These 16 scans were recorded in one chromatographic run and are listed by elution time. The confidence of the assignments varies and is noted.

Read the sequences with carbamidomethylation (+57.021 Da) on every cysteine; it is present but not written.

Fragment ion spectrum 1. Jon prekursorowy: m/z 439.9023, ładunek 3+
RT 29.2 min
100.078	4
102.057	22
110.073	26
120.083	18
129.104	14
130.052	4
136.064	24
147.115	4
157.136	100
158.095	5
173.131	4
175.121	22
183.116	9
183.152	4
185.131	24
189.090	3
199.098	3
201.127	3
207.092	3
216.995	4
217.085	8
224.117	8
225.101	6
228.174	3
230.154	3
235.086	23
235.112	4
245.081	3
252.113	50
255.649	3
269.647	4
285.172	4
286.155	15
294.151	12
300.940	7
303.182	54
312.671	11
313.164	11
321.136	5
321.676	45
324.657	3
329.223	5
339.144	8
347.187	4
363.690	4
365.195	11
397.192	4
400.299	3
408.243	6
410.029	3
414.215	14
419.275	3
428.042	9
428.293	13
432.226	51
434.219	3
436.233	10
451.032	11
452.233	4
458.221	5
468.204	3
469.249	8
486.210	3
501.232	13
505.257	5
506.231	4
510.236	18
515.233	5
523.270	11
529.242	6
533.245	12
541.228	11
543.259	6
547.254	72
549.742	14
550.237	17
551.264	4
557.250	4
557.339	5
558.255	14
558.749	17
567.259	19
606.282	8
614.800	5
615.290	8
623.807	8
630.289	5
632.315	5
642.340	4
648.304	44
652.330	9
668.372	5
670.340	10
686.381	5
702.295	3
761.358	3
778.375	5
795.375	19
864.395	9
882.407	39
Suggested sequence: KVTVEEVN(-nh3)AAM(ox)K
Confidence: 40%
Alternative assignments: none
Fragment assignments: 102.057 is immonium E, 129.104 is y1-H2O, 147.115 is y1, 228.174 is b2, 230.154 is y2-CH4SO, 294.151 is y2, 329.223 is b3, 400.299 is a4, 428.293 is b4, 436.233 is y4, 469.249 is y5-CH4SO, 533.245 is y5, 557.339 is b5, 615.290 is y6-NH3, 632.315 is y6, 668.372 is b6-H2O, 686.381 is b6, 761.358 is y7

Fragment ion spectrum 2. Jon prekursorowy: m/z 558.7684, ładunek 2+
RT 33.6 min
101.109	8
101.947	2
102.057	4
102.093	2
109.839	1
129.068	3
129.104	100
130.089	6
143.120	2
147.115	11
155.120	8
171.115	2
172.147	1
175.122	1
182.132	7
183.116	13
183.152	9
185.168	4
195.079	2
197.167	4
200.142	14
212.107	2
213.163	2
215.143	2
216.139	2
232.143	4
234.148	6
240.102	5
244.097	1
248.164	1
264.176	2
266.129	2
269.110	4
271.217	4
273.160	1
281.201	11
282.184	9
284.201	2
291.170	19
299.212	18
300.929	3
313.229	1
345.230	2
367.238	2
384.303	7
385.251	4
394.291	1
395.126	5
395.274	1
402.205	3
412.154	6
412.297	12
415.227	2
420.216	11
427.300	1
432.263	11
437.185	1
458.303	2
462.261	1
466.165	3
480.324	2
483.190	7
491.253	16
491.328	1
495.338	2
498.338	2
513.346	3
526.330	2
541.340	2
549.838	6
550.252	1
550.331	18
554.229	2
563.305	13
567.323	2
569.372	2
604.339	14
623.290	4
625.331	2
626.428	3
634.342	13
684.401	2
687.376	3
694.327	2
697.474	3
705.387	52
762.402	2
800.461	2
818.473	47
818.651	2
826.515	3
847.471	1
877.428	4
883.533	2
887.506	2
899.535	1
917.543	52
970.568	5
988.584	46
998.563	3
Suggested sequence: EQN(-nh3)GAAMSLGR
Confidence: 40%
Alternative assignments: none
Fragment assignments: 102.057 is a1, 175.122 is y1, 232.143 is y2, 240.102 is b2-H2O, 345.230 is y3, 395.126 is b4-NH3, 412.154 is b4, 432.263 is y4, 466.165 is b5-NH3, 483.190 is b5, 550.252 is precursor-NH3^2, 554.229 is b6, 563.305 is y5, 634.342 is y6, 687.376 is y7-H2O, 705.387 is y7, 762.402 is y8

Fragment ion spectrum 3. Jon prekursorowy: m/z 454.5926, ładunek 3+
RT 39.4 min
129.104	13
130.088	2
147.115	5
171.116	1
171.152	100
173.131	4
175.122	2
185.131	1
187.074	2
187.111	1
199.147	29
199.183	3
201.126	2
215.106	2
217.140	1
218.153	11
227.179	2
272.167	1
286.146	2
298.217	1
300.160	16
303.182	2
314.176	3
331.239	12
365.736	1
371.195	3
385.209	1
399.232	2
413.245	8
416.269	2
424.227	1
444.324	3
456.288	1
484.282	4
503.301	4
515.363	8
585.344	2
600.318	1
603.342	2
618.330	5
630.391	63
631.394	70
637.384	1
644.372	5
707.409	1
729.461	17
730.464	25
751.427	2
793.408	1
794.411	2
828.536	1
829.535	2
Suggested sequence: no peptide assigned

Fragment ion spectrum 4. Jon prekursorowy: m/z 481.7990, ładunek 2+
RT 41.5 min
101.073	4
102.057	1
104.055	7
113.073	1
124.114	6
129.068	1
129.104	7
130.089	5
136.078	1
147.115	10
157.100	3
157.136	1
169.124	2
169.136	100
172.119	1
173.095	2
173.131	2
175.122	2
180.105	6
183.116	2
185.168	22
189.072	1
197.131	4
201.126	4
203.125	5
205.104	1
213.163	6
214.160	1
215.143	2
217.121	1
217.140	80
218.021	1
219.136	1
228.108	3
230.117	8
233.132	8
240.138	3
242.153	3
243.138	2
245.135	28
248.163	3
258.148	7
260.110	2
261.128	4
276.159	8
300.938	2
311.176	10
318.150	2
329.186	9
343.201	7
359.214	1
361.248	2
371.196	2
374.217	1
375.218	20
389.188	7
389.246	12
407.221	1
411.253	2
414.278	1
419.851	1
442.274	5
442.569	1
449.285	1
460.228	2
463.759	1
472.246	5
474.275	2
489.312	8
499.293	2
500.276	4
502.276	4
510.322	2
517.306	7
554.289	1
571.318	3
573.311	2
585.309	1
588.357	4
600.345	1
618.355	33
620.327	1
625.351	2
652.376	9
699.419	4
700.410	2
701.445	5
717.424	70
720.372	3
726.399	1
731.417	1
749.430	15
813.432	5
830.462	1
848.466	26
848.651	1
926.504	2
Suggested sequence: VLPYGAITK selected as M+1
Confidence: 90%
Alternative assignments: none
PTMs: none | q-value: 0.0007 | Species: Brochothrix thermosphacta
Fragment assignments: 129.104 is y1-H2O, 130.089 is y1-NH3, 136.078 is immonium Y, 147.115 is y1, 185.168 is a2, 213.163 is b2, 248.163 is y2, 361.248 is y3, 375.218 is y7^2, 414.278 is y4-H2O, 489.312 is y5, 652.376 is y6, 731.417 is y7-H2O, 749.430 is y7

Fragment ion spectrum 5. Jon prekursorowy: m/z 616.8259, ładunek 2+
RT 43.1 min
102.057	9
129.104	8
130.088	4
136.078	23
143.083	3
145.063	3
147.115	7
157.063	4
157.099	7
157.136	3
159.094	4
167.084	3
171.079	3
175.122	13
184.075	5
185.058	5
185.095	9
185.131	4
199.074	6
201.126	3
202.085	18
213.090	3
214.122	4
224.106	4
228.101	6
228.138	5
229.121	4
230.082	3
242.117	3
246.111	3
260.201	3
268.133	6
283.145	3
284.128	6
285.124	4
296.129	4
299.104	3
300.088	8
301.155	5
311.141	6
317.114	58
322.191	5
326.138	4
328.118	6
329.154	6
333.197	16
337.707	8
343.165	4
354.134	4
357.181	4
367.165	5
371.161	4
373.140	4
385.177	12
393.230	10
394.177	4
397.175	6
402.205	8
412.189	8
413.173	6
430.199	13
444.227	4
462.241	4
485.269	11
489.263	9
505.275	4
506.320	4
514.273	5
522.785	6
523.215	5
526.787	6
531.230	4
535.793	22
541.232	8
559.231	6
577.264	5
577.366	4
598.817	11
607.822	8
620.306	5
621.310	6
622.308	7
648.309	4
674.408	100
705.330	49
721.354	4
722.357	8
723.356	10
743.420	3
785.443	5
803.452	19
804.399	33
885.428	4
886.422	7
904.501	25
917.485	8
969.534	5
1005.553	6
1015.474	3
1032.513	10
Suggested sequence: SGT(-h2o)TTEPALAFR
Confidence: 35%
Alternative assignments: SGTT(-h2o)TEPAIAFR, probability 30%; SGT(-h2o)TTEPAIAFR, probability 15%
Fragment assignments, assuming the first: 102.057 is immonium E, 145.063 is b2, 175.122 is y1, 224.106 is internal GT(-h2o)T-H2O, 228.101 is b3, 242.117 is internal GT(-h2o)T, 301.155 is a4, 311.141 is b4-H2O, 322.191 is y2, 329.154 is b4, 337.707 is y6^2, 343.165 is internal GT(-h2o)TT, 393.230 is y3, 402.205 is a5, 412.189 is b5-H2O, 430.199 is b5, 506.320 is y4, 535.793 is y10-H2O^2, 541.232 is b6-H2O, 607.822 is precursor-H2O^2, 674.408 is y6, 785.443 is y7-H2O, 803.452 is y7, 904.501 is y8, 1005.553 is y9

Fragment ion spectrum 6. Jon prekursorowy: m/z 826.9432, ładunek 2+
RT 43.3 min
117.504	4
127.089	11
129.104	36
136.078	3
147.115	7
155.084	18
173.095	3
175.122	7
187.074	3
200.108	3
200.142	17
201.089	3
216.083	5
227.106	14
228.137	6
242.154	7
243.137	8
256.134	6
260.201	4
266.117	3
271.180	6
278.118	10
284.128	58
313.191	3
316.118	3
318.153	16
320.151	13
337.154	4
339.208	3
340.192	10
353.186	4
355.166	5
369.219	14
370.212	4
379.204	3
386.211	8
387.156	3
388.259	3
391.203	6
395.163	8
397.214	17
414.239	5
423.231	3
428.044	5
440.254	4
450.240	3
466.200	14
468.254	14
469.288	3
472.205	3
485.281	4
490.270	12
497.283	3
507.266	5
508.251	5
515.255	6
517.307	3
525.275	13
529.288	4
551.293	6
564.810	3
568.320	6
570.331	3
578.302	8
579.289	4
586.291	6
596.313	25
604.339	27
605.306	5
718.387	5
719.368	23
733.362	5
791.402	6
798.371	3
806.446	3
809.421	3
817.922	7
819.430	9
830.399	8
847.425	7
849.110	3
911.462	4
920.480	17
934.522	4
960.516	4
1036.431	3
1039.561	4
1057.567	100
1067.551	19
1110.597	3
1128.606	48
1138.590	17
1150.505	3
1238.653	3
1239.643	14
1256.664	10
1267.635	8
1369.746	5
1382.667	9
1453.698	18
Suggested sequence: GPELQAPIQN(deam)SEQLK
Confidence: 99%
Alternative assignments: none
PTMs: deamidation on N10 | Species: Brochothrix thermosphacta
Fragment assignments: 127.089 is a2, 129.104 is y1-H2O, 147.115 is y1, 155.084 is b2, 227.106 is internal PE, 242.154 is internal LQ, 243.137 is internal EL, 256.134 is a3, 260.201 is y2, 266.117 is b3-H2O, 284.128 is b3, 313.191 is internal LQA, 339.208 is internal PIQ, 340.192 is internal PEL, 369.219 is a4, 379.204 is b4-H2O, 388.259 is y3, 397.214 is b4, 468.254 is internal PELQ, 507.266 is b5-H2O, 508.251 is b5-NH3, 517.307 is y4, 525.275 is b5, 529.288 is y9^2, 564.810 is y10^2, 568.320 is a6, 578.302 is b6-H2O, 579.289 is b6-NH3, 596.313 is b6, 604.339 is y5, 719.368 is y6, 806.446 is b8, 830.399 is y7-NH3, 847.425 is y7, 934.522 is b9, 960.516 is y8, 1039.561 is y9-H2O, 1057.567 is y9, 1110.597 is y10-H2O, 1128.606 is y10, 1238.653 is y11-H2O, 1239.643 is y11-NH3, 1256.664 is y11, 1369.746 is y12

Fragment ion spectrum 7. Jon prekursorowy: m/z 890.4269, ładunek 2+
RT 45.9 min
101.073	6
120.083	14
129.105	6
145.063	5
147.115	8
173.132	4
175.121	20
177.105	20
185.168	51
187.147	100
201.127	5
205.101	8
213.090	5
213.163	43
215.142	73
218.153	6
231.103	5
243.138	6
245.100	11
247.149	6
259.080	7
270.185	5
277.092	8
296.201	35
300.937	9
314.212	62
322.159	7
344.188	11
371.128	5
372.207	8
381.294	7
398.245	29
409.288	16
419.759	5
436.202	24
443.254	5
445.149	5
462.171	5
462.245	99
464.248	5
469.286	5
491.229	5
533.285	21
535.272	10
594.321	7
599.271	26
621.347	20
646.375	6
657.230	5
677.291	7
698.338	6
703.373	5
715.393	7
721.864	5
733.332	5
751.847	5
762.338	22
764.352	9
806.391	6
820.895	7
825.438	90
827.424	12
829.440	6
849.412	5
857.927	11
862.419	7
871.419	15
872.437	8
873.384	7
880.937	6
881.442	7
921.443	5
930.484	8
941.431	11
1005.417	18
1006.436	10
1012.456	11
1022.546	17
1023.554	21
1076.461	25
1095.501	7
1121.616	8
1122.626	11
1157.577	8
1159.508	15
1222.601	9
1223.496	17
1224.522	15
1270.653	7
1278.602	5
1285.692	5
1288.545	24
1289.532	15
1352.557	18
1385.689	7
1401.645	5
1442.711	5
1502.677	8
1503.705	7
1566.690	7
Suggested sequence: SGSDM(ox)YVSLDIGTSTTK selected as M+2
Confidence: 35%
Alternative assignments: none
Fragment assignments: 129.105 is y1-H2O, 145.063 is b2, 147.115 is y1, 594.321 is y6, 657.230 is b6, 1022.546 is y10, 1023.554 is y10 13C, 1121.616 is y11, 1122.626 is y11 13C, 1278.602 is b13-CH4SO

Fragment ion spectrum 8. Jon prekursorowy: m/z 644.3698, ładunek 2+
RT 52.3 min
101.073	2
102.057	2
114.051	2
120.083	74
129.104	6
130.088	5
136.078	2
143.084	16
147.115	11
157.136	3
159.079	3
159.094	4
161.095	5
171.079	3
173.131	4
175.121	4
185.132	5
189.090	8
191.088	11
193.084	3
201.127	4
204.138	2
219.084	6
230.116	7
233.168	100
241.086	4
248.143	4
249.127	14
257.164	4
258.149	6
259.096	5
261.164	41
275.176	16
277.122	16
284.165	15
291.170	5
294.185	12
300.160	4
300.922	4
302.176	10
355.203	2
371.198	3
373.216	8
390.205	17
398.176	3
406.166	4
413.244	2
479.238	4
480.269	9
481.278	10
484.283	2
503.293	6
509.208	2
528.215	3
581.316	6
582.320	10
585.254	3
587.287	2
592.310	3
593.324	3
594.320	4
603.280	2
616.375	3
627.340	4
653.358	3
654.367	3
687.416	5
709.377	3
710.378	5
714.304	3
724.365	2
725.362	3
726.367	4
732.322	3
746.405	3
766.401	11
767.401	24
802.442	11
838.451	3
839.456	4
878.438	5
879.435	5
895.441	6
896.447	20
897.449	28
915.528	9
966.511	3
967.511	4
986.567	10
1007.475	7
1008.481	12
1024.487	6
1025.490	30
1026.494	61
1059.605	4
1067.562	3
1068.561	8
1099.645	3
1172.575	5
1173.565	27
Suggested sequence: TSLAIDAIIN(deam)QK
Confidence: 99%
Alternative assignments: none
PTMs: deamidation on N10 | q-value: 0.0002 | Species: Brochothrix thermosphacta
Fragment assignments: 101.073 is immonium Q, 129.104 is y1-H2O, 130.088 is y1-NH3, 147.115 is y1, 161.095 is a2, 171.079 is b2-H2O, 189.090 is b2, 257.164 is y2-H2O, 258.149 is y2-NH3, 275.176 is y2, 284.165 is b3-H2O, 302.176 is b3, 355.203 is b4-H2O, 373.216 is b4, 390.205 is y3, 503.293 is y4, 616.375 is y5, 687.416 is y6, 802.442 is y7, 915.528 is y8, 986.567 is y9, 1099.645 is y10

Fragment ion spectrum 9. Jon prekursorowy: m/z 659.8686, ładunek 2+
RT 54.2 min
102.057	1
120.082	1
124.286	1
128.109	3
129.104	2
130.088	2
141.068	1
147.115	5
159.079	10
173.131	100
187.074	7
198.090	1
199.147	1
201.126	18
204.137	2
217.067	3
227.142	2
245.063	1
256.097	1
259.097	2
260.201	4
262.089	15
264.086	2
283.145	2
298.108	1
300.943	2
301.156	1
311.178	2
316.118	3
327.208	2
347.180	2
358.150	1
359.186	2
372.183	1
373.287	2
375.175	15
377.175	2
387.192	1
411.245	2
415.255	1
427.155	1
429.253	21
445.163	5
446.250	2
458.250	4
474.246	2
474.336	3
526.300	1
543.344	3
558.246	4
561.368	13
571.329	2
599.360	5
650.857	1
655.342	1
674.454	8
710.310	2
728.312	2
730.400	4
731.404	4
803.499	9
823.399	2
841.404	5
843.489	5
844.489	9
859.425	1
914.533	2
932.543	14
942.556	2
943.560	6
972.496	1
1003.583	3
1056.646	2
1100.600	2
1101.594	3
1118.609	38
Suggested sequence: SIN(deam)AEEISTIIK
Confidence: 99%
Alternative assignments: none
PTMs: deamidation on N3 | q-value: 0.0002 | Species: Brochothrix thermosphacta
Fragment assignments: 102.057 is immonium E, 129.104 is y1-H2O, 130.088 is y1-NH3, 147.115 is y1, 159.079 is internal N(deam)A-CO, 173.131 is a2, 187.074 is internal N(deam)A, 201.126 is b2, 259.097 is internal EE, 260.201 is y2, 298.108 is internal N(deam)AE-H2O, 316.118 is internal N(deam)AE, 372.183 is internal EEI, 373.287 is y3, 387.192 is b4, 445.163 is internal N(deam)AEE, 474.336 is y4, 561.368 is y5, 650.857 is precursor-H2O^2, 674.454 is y6, 803.499 is y7, 914.533 is y8-H2O, 932.543 is y8, 1003.583 is y9, 1100.600 is y10-H2O, 1118.609 is y10

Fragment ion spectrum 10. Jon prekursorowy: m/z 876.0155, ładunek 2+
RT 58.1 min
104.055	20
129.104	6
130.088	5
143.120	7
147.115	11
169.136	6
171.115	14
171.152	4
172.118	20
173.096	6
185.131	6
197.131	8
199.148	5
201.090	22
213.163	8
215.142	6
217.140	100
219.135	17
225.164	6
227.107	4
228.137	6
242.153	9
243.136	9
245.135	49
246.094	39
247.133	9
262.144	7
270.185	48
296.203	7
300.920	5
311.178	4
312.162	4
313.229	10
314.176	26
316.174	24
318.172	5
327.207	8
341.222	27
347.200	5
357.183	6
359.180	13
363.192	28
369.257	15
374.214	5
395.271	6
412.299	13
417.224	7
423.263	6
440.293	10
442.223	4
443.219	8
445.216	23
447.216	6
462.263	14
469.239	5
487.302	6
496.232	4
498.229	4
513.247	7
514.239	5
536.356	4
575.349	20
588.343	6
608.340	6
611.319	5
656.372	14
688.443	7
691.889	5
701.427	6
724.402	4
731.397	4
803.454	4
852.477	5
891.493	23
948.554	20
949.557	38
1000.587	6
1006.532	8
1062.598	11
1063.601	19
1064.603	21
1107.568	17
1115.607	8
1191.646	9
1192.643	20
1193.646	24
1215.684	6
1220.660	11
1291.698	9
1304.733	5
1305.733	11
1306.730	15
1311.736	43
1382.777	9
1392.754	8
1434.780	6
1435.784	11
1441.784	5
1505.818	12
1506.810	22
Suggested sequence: GIVVAPVDGEIIQIAEK
Confidence: 99%
Alternative assignments: none
PTMs: none | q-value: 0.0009 | Species: Brochothrix thermosphacta
Fragment assignments: 129.104 is y1-H2O, 130.088 is y1-NH3, 143.120 is a2, 147.115 is y1, 171.115 is b2, 270.185 is b3, 347.200 is y3, 369.257 is b4, 412.299 is a5, 440.293 is b5, 588.343 is y5, 656.372 is y12^2, 691.889 is y13^2, 701.427 is y6, 1000.587 is y9, 1115.607 is y10, 1311.736 is y12, 1382.777 is y13

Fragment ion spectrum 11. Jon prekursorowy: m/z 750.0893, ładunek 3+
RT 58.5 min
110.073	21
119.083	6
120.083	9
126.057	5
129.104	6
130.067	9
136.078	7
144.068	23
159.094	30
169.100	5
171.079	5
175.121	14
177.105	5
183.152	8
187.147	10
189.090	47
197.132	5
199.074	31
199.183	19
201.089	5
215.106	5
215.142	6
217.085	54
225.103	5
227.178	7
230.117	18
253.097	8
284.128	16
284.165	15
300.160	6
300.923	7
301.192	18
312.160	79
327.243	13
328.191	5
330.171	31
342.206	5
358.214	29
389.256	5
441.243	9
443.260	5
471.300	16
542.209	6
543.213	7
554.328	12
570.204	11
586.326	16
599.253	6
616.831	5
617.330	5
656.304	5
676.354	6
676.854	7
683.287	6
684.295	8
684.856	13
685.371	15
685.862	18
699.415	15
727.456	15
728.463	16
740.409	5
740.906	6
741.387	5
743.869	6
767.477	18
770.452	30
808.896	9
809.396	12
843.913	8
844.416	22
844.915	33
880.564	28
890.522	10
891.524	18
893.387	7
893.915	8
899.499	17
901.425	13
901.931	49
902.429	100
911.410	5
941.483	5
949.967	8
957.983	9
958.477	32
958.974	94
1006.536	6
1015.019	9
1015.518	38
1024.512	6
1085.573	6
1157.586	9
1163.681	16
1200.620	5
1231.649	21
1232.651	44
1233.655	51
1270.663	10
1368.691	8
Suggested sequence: no peptide assigned

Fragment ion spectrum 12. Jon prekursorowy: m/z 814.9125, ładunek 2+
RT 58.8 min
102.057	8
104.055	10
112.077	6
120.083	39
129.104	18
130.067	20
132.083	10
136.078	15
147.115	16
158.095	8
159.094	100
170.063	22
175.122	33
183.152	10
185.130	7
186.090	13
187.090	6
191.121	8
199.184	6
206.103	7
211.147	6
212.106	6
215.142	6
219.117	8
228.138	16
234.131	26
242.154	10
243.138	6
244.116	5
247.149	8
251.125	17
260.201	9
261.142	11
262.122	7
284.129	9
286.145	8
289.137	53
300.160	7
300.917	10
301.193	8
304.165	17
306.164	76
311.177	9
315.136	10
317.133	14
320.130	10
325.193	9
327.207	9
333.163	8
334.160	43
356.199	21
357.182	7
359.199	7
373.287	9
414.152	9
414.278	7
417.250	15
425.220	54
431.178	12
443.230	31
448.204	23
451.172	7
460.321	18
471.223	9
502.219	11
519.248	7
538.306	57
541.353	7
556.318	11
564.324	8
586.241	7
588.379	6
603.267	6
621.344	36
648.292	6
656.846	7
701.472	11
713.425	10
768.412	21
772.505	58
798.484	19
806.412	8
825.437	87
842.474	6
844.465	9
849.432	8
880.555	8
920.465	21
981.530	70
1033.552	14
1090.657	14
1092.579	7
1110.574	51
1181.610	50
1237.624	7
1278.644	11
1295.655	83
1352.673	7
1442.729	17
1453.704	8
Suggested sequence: WFNAEK(fo)GFGFIER
Confidence: 90%
Alternative assignments: none
PTMs: formylation on K6 | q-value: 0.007
Fragment assignments: 102.057 is immonium E, 120.083 is immonium F, 158.095 is y1-NH3, 159.094 is immonium W, 175.122 is y1, 186.090 is internal NA, 215.142 is internal IE-CO, 243.138 is internal IE, 262.122 is internal FN, 286.145 is internal EK(fo), 304.165 is y2, 306.164 is a2, 315.136 is internal NAE, 333.163 is internal FNA, 334.160 is b2, 357.182 is internal AEK(fo), 417.250 is y3, 431.178 is b3-NH3, 448.204 is b3, 471.223 is internal NAEK(fo), 502.219 is b4-NH3, 519.248 is b4, 564.324 is y4, 621.344 is y5, 648.292 is b5, 768.412 is y6, 825.437 is y7, 981.530 is y8, 1110.574 is y9, 1181.610 is y10, 1295.655 is y11, 1442.729 is y12

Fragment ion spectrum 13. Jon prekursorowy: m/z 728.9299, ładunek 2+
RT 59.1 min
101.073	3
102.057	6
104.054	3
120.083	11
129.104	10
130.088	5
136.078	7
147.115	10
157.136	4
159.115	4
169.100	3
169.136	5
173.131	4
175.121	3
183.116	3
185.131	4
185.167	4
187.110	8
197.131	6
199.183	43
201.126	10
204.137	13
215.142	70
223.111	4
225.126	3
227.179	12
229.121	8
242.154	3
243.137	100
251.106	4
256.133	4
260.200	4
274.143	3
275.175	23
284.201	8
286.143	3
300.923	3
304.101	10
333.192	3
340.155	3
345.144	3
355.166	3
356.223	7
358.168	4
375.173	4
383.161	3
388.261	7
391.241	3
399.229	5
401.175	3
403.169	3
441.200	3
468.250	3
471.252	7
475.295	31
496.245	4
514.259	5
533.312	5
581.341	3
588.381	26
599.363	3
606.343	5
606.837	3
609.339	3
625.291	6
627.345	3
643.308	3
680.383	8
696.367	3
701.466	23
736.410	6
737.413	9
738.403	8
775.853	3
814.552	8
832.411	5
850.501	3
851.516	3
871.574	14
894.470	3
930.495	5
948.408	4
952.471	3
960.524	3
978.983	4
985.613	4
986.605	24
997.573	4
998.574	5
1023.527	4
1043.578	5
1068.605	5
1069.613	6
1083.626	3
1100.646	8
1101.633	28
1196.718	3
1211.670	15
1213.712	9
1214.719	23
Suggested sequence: LELDN(deam)GLIISIAGK
Confidence: 99%
Alternative assignments: none
PTMs: deamidation on N5 | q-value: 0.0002
Fragment assignments: 102.057 is immonium E, 129.104 is y1-H2O, 130.088 is y1-NH3, 147.115 is y1, 157.136 is internal IA-CO, 173.131 is internal IS-CO, 183.116 is internal IS-H2O, 185.131 is internal IA, 187.110 is y2-NH3, 199.183 is internal LI-CO, 201.126 is internal IS, 204.137 is y2, 215.142 is a2, 225.126 is b2-H2O, 227.179 is internal LI, 229.121 is internal LD, 242.154 is internal IAG, 243.137 is b2, 275.175 is y3, 284.201 is internal GLI, 286.143 is internal N(deam)GL, 340.155 is internal ELD-H2O, 356.223 is b3, 358.168 is internal ELD, 388.261 is y4, 399.229 is internal N(deam)GLI, 401.175 is internal LDN(deam)G, 471.252 is b4, 475.295 is y5, 588.381 is y6, 625.291 is b6-H2O, 643.308 is b6, 701.466 is y7, 814.552 is y8, 871.574 is y9, 986.605 is y10, 1083.626 is y11-H2O, 1101.633 is y11, 1214.719 is y12

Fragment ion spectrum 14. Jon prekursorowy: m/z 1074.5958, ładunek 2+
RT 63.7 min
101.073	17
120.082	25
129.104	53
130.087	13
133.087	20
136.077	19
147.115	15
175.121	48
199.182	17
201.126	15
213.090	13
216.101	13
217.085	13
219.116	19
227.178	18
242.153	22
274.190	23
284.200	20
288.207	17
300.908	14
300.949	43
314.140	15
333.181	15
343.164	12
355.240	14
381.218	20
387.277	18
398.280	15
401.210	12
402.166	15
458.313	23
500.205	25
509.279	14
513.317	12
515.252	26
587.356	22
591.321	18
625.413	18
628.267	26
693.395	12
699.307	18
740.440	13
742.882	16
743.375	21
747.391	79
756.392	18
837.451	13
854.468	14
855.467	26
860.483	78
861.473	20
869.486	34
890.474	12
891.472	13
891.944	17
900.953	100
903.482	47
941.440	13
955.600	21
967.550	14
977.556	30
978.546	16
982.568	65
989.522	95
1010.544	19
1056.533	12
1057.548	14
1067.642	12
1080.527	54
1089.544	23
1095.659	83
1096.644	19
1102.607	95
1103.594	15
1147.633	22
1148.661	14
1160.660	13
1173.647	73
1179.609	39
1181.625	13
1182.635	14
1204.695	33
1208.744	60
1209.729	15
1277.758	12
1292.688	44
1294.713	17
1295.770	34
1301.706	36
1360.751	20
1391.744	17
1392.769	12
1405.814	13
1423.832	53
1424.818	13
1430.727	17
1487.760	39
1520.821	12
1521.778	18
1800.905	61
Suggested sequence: INDTALQVIVGTDVEFVADK selected as M+1
Confidence: 85%
Alternative assignments: none
PTMs: none | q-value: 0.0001
Fragment assignments: 101.073 is immonium Q, 120.082 is immonium F, 129.104 is y1-H2O, 130.087 is y1-NH3, 147.115 is y1, 333.181 is y3, 343.164 is b3, 515.252 is b5, 756.392 is b7, 837.451 is b8-H2O, 855.467 is b8, 1080.527 is y10, 1179.609 is y11, 1292.688 is y12, 1391.744 is y13

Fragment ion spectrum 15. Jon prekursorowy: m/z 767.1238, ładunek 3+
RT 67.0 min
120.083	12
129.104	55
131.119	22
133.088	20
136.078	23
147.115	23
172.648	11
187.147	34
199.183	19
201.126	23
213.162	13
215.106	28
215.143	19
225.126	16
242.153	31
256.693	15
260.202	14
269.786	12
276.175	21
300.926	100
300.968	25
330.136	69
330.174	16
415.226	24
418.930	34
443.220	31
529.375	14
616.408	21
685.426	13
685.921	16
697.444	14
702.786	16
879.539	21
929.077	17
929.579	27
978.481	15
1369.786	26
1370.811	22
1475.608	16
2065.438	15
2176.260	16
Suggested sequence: VDDIVLFKPLSLDN(deam)ISGIVLK
Confidence: 75%
Alternative assignments: none
Fragment assignments: 120.083 is immonium F, 129.104 is y1-H2O, 147.115 is y1, 215.106 is b2, 260.202 is y2, 330.136 is b3, 415.226 is a4, 443.220 is b4, 529.375 is y5, 616.408 is y6, 879.539 is y16^2, 929.077 is y17^2, 929.579 is y17^2 13C, 1369.786 is y13

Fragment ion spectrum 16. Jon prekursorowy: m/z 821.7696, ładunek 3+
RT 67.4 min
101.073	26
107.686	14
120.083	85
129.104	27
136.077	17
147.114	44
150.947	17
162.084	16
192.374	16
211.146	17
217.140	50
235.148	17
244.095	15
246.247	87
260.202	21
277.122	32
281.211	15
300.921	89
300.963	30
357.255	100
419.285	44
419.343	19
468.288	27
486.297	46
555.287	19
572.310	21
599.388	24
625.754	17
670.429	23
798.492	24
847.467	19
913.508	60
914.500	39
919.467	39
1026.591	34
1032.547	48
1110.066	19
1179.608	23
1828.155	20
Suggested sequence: SKDIQFEALFEQ(deam)LDQAIEPLK
Confidence: 65%
Alternative assignments: SKDIQFEALFEQLDQAIEPLK selected as M+1, probability 25%
A deamidated peptide is hard to tell from a heavier isotope of the unmodified one.
Species: Brochothrix thermosphacta
Fragment assignments, assuming the first: 101.073 is immonium Q, 120.083 is immonium F, 129.104 is y1-H2O, 147.114 is y1, 211.146 is internal PL, 244.095 is internal DQ, 260.202 is y2, 277.122 is internal FE, 357.255 is y3, 468.288 is y4-H2O, 486.297 is y4, 555.287 is b5-NH3, 572.310 is b5, 599.388 is y5, 670.429 is y6, 913.508 is y8, 919.467 is b8, 1026.591 is y9, 1032.547 is b9, 1179.608 is b10

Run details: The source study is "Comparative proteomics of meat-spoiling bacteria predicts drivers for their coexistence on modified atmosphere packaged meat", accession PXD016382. Sample details: material: bacterial cells; medium: meat simulation medium; time: exponential growth phase. Protein cleavage by trypsin. The instrument in this experiment was Q Exactive HF-X; ions were fragmented by HCD.